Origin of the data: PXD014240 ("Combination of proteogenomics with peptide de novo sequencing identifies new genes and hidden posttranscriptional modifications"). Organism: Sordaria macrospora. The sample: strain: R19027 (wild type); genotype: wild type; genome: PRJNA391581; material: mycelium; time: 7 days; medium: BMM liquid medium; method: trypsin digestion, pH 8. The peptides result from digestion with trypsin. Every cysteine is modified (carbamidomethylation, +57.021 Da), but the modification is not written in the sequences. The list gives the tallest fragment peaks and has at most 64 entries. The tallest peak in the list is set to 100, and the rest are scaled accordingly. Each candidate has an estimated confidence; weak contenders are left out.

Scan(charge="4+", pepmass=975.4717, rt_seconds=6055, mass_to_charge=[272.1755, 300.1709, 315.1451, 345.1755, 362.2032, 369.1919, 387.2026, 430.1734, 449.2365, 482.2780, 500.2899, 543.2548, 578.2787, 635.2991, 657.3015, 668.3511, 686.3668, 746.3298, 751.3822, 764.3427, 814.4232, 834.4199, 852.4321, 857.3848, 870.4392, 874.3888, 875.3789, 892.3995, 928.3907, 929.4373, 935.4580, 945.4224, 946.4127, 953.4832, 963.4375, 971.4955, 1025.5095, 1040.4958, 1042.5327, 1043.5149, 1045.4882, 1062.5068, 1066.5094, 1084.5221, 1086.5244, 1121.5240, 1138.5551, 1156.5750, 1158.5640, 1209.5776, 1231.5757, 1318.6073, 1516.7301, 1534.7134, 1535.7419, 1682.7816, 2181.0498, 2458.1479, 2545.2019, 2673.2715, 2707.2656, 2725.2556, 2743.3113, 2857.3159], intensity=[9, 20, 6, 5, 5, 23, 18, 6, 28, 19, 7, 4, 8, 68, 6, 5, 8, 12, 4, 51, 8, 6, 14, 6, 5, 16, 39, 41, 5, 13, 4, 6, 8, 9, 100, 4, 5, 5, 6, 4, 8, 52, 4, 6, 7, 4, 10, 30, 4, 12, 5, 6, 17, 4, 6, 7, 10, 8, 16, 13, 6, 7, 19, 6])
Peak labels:
y9	963.4375
y6	635.2991
y10	1062.5068
y7	764.3427
y8	892.3995
y8-NH3	875.3789
b9	1156.5750
y4	449.2365
b3-H2O	369.1919
b2	300.1709
y25	2743.3113
b4-H2O	482.2780
b3	387.2026
y23	2545.2019
y8-H2O	874.3888
b23-NH3	2673.2715
y11	1209.5776
y7-H2O	746.3298
a2	272.1755
y10-NH3	1045.4882
y9-NH3	946.4127
y5	578.2787
b6	814.4232
y22	2458.1479
b5	686.3668
b4	500.2899
int WQ	315.1451
y9-H2O	945.4224
int WQD	430.1734
b8	1042.5327
y3-NH3	345.1755
b5-H2O	668.3511
y3	362.2032
b8-NH3	1025.5095
int IWQD	543.2548
y28-NH3++	1534.7134
Leading candidate: LWSIWQDLNPTSFMTPRPAPYSTFVAQEGESQSK
P(correct): 0.99
Mods: none; Calculated mass: 3897.8672 Da; Error: -2.4 ppm; Cleavages seen: 18 of 33; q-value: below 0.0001; Protein match: tyrosinase (SMACR_01459, A0A8S8ZTB1); Protein positions: 386-419; Protein's organism: Sordaria macrospora; Residues the ladder does not order: L1-W2, D7-L8, P10-T11, F13-T23, Q32-K34